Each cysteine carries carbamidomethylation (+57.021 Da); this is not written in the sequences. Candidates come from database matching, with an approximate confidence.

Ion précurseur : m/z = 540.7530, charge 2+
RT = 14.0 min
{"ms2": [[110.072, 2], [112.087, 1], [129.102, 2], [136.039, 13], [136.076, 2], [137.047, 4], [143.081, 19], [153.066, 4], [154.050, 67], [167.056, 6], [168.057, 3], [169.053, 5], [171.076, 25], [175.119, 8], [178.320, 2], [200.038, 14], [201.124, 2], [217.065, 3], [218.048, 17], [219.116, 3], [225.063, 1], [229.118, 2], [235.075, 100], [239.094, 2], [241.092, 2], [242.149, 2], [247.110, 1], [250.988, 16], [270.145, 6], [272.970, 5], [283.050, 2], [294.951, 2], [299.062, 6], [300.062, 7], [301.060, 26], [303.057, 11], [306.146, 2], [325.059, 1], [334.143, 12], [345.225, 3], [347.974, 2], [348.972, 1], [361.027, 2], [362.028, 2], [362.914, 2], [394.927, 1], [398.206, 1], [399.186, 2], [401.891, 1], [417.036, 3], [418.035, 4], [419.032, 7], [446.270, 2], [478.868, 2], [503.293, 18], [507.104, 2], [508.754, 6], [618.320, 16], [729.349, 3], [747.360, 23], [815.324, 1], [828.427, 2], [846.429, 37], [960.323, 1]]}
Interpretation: SM(ox)VEDGTGLR - 99%
Chemical formula: C42H73N13O18S
Theoretical neutral mass: 1079.4917 Da
Share of listed intensity explained: 50%
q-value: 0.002
Fragment matches:
112.09	imm. R-NH3
171.08	b2-CH4SO
175.12	y1
201.12	internal VE-CO
217.07	b2-H2O
219.12	internal M(ox)V-CO
229.12	internal VE
235.08	b2
247.11	internal M(ox)V
270.15	b3-CH4SO
306.15	a3
334.14	b3
345.23	y3
399.19	b4-CH4SO
446.27	y4
503.29	y5
508.75	parent-CH4SO 2+
618.32	y6
729.35	y7-H2O
747.36	y7
828.43	y8-H2O
846.43	y8

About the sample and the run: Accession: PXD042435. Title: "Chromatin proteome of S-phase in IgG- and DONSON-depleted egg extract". Sample: Xenopus laevis. Experimental condition: material: egg extract replicating chromatin; fraction: band 02. Enzyme used for proteolysis: trypsin. The mass spectrometer used for acquisition was Orbitrap Fusion Lumos.